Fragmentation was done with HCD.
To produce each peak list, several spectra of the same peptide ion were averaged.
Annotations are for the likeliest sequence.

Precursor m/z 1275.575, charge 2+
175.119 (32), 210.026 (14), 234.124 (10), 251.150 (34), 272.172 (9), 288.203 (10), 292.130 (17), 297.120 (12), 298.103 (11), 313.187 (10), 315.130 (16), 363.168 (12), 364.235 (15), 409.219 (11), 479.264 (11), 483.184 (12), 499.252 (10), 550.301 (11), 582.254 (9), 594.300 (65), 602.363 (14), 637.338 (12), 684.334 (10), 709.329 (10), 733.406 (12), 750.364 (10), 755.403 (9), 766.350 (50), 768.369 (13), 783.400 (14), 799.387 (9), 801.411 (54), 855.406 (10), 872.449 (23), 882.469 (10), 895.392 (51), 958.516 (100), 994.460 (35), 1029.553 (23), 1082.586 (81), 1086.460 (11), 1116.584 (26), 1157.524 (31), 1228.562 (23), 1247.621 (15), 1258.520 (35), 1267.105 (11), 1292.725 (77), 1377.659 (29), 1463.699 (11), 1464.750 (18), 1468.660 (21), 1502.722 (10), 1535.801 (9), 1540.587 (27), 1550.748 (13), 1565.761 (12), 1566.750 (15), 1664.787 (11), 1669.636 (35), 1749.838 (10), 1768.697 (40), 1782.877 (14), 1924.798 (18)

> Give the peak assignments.
y1+ +R 175.119 | y2+ +L 288.203 | y5+ +QSV 602.363 | y6+ +M 733.406 | y8+ +PQ 958.516 | y9+ +A 1029.553 | y10+ +S 1116.584 | y11+ +M 1247.621 | y13+ +SE 1463.699 | y15+ +NS 1664.787 | b3+ +SFG 292.130 | b4+ +A 363.168

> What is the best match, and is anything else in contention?
SFGAM[Oxidation]QTFNSSEMSAPQMQSVLR
Reliability: 99%
Could also be: none in contention